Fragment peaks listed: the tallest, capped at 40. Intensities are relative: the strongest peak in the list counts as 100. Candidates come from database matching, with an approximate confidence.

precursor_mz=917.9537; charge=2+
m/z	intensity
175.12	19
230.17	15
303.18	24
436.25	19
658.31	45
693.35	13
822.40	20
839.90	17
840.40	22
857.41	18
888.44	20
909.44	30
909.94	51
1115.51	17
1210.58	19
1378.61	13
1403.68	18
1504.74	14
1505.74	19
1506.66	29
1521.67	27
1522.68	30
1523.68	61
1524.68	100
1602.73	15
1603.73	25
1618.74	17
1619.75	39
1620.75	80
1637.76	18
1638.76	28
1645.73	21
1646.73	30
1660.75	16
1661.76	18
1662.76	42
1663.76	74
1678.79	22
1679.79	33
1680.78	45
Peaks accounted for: 175.12 [y1+ +R]; 303.18 [y3+ +AG]; 658.31 [y6+ +PEE]; 436.25 [b1+ +(tmtpro)-M]; 693.35 [b4+ +EGA]; 822.40 [b5+ +E]; 1403.68 [b10+]; 909.44 [precursor-NH3++]; 909.94 [precursor-NH3++ isotope]
Top hit: (tmtpro)-MEGAEAQRPEEAGR
Confidence: 0.99
Not ruled out: none close
Calculated mass: 1833.8964 Da
Mass error: -1.9 ppm
Matched intensity: 20%
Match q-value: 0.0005
Protein's organism: Homo sapiens

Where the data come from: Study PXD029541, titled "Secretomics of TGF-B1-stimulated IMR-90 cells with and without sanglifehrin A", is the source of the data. Organism(s): Homo sapiens. The sample: strain: IMR-90; material: lung fibroblast culture supernatant (secretome); method: TMT multiplexed, Orbitrap Fusion Lumos; extract: tryptic peptides. Proteins were proteolysed with trypsin.